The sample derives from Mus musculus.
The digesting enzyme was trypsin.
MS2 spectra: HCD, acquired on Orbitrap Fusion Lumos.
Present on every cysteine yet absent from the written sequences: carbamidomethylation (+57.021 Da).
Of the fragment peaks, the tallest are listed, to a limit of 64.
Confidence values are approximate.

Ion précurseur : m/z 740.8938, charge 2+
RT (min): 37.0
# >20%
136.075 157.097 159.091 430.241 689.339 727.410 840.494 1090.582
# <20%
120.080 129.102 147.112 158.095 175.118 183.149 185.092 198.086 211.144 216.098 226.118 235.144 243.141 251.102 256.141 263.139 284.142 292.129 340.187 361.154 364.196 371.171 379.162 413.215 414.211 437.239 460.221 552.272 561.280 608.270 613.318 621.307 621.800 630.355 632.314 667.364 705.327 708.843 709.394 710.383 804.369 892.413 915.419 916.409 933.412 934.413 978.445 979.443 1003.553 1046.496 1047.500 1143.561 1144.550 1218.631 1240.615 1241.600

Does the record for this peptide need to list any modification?
Nope.

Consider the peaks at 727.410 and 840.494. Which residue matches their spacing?
It works out to 113.084, which fits leucine or isoleucine (L/I) (residue mass 113.084).

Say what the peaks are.
175.118 -> y1 +R, 630.355 -> y6, 727.410 -> y7 +P, 840.494 -> y8 +L, 1003.553 -> y9 +Y, 1090.582 -> y10 +S, 1218.631 -> y11 +Q, 263.139 -> b2 +VY, 158.095 -> y1-NH3, 613.318 -> y6-NH3, 709.394 -> y7-H2O, 710.383 -> y7-NH3, 460.221 -> b4-H2O, 235.144 -> a2, 379.162 -> internal-YQS, 136.075 -> immonium Y

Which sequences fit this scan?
{"VYQSYLPPGTSLR": "firm"}
Likely interfering peptide: SPWSNKYDPPLEDGAMPSAR (3+), giving 185.092 -> b2, 371.171 -> b3, 430.241 -> y4, 561.280 -> y5, 632.314 -> y6, 689.339 -> y7, 804.369 -> y8, 933.412 -> y9, 1046.496 -> y10